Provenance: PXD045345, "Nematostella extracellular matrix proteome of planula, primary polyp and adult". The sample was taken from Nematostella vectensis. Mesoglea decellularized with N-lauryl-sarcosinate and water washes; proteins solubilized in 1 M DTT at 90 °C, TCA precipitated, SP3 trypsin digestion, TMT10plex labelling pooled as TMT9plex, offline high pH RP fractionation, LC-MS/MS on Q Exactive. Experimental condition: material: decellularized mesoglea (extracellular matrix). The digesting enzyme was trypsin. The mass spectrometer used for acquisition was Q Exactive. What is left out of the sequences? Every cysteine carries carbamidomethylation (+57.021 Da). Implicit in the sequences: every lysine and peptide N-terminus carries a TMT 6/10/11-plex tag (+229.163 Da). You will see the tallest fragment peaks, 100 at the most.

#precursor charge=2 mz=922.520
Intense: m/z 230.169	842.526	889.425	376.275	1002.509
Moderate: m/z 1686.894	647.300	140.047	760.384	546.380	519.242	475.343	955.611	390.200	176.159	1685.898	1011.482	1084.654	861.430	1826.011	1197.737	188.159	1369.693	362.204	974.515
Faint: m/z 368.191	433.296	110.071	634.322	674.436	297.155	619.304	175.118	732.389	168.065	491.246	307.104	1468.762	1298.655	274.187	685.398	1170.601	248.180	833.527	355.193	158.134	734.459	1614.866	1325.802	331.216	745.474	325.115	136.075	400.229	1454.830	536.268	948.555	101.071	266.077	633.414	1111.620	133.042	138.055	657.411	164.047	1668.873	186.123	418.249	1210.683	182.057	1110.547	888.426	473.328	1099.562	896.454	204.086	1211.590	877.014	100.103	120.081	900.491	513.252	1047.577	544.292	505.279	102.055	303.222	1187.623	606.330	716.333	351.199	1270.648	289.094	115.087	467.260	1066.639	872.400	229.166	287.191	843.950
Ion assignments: [(376.275, "y1"), (475.343, "y2"), (546.380, "y3"), (674.436, "y4"), (745.474, "y5"), (842.526, "y6"), (955.611, "y7"), (1084.654, "y8"), (1197.737, "y9"), (1325.802, "y10"), (1454.830, "y11"), (390.200, "b1"), (519.242, "b2"), (647.300, "b3"), (760.384, "b4"), (889.425, "b5"), (1002.509, "b6"), (1099.562, "b7"), (1170.601, "b8"), (1298.655, "b9"), (1369.693, "b10"), (1468.762, "b11"), (657.411, "y4-NH3"), (1066.639, "y8-H2O"), (872.400, "b5-NH3"), (362.204, "a1"), (491.246, "a2"), (619.304, "a3"), (732.389, "a4"), (861.430, "a5"), (974.515, "a6"), (297.155, "int. PAQ"), (368.191, "int. PAQA"), (467.260, "int. PAQAV"), (101.071, "immonium Q"), (102.055, "immonium E"), (133.042, "immonium C(cam)"), (230.169, "tag ion")]
Matches:
* CEQLELPAQAVK, 99%
Modifications: only the fixed ones
Explained intensity: 66%
Cleavages seen: 11 of 11
Protein match: Tudor domain-containing protein (NEMVEDRAFT_v1g245679, A7SJJ0)
Species: Nematostella vectensis